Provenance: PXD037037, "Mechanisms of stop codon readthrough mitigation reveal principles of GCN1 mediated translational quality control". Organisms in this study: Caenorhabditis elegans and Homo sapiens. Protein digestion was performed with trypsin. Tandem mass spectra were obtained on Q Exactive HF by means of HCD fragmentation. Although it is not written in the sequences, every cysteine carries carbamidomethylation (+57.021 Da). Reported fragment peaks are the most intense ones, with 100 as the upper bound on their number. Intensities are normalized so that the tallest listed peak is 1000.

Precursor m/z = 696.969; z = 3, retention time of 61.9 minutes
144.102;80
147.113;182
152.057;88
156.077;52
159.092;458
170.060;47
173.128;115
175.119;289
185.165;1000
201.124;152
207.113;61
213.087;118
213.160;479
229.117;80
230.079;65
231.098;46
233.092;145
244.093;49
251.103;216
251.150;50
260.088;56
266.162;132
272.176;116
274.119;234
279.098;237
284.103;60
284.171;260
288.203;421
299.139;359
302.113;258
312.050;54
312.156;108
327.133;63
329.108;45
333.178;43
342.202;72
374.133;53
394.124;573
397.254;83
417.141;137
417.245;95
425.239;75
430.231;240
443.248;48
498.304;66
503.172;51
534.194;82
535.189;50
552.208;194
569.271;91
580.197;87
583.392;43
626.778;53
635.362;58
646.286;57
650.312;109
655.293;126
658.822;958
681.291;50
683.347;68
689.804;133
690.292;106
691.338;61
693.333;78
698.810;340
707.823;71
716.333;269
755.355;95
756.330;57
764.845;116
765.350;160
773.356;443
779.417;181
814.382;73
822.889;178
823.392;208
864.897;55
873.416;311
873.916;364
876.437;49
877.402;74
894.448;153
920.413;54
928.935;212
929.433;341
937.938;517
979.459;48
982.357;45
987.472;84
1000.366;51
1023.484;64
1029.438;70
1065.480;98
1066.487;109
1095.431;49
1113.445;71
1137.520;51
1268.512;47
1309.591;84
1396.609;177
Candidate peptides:
* YDDWISGDNEDGSHTIHK (confidence 0.99)
Modified residues: none
Formula: C89H125N25O34
Theoretical neutral mass: 2087.8821 Da
Intensity explained: 29%
Bond coverage: 15 of 17
Source protein: Cleft lip and palate transmembrane protein 1 homolog (CELE_R166.2, Q22003)
Taxon: Caenorhabditis elegans
Precursor neutral mass: 2087.885 Da
Matched peaks: 147.113 [y1], 159.092 [Imm-W], 251.103 [a2], 260.088 [SGD internal], 266.162 [y2-H2O], 279.098 [b2], 284.171 [y2], 374.133 [SGDN internal], 394.124 [b3], 397.254 [y3], 417.141 [DDW internal], 498.304 [y4], 552.208 [a4], 569.271 [y10^2+], 580.197 [b4], 626.778 [y11^2+], 635.362 [y5], 646.286 [y12-H2O^2+], 655.293 [y12^2+], 689.804 [y13-H2O^2+], 690.292 [y13-NH3^2+], 698.810 [y13^2+], 755.355 [y14^2+], 779.417 [y7], 876.437 [y8-H2O], 894.448 [y8], 1023.484 [y9], 1137.520 [y10], 1309.591 [y12], 1396.609 [y13]
Likely co-fragmented peptide: YYSTGEFNPGEK (2+), giving 327.133 [b2], 333.178 [y3], 430.231 [y4], 691.338 [y6], 877.402 [y8], 1065.480 [y10]